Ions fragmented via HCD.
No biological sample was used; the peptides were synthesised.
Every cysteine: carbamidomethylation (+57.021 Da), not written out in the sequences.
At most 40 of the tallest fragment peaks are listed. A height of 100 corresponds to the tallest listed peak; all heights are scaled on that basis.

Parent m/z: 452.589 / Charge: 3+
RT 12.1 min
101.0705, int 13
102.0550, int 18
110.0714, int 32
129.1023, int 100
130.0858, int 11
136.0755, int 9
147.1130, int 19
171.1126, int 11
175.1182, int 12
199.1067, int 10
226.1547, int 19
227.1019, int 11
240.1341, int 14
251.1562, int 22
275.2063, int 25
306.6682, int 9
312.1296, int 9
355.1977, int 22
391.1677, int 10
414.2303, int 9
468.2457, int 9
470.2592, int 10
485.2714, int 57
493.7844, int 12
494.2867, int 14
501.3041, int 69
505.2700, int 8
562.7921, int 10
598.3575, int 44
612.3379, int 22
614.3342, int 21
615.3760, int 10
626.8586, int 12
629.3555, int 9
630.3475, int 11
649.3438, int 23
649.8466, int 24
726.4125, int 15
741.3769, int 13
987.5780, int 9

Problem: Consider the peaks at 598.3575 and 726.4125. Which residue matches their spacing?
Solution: Between the peaks lies a gap of 128.0550, matching glutamine (Q), for which the residue mass is 128.0586.

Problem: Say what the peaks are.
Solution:
129.10 → y1-H2O
501.30 → y4
485.27 → b5
598.36 → b6
275.21 → y2
355.20 → b7-NH3(2+)
612.34 → y5-H2O
251.16 → y4(2+)
614.33 → y11(2+)
226.15 → b2
147.11 → y1
102.06 → imm(E)
726.41 → b7
101.07 → imm(Q)
741.38 → y6-NH3
130.09 → y1-NH3
227.10 → internal EP
630.35 → y5
171.11 → internal GL
199.11 → internal PT
470.26 → internal PTTGL
306.67 → y5-H2O(2+)
468.25 → b5-NH3

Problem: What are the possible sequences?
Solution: KPTTGLQEPEKK
P(correct): 0.99